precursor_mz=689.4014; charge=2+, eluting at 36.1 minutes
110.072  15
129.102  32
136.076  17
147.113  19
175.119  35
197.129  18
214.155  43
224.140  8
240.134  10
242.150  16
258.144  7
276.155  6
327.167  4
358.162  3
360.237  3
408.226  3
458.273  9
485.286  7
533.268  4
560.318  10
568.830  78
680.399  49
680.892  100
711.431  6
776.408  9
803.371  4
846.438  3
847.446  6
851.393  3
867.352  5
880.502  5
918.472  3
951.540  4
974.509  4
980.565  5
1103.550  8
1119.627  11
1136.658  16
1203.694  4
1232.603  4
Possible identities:
1) QLPAASVPRPVSR (prob. 90%)
Elemental formula: C60H104N20O17
Theoretical neutral mass: 1376.7888 Da
Error: -0.4 ppm
Cleavages seen: 4 of 12
Protein: Aurora kinase A (Aurka, P97477)
Protein positions: 72-84
Species: Mus musculus
Measured neutral mass: 1376.788 Da
Stretches of unproven order: Q1-L2, P3-V7, P8-R9, P10-S12
Assignments:
110.072  15 n/a
129.102  32 n/a
136.076  17 n/a
147.113  19 n/a
175.119  35 y1
197.129  18 internal VP
214.155  43 a2
224.140  8 b2-18
240.134  10 internal PAA
242.150  16 b2
258.144  7 internal ASV
276.155  6 n/a
327.167  4 internal PAAS
358.162  3 n/a
360.237  3 n/a
408.226  3 n/a
458.273  9 y4
485.286  7 n/a
533.268  4 n/a
560.318  10 y11-17^2
568.830  78 y11^2
680.399  49 p-18^2
680.892  100 p-17^2
711.431  6 y6
776.408  9 n/a
803.371  4 n/a
846.438  3 n/a
847.446  6 n/a
851.393  3 n/a
867.352  5 n/a
880.502  5 y8-17
918.472  3 n/a
951.540  4 y9-17
974.509  4 n/a
980.565  5 n/a
1103.550  8 n/a
1119.627  11 y11-17
1136.658  16 y11
1203.694  4 b12
1232.603  4 n/a

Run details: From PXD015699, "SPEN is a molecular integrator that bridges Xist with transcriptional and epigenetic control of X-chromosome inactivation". Organism of origin: Mus musculus. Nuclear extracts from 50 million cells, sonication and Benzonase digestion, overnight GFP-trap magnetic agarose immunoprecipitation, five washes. Experimental condition: material: nuclear extract; extract: GFP-trap immunoprecipitate. The digestion used trypsin. Spectra were acquired by HCD fragmentation; the instrument was Q Exactive HF-X.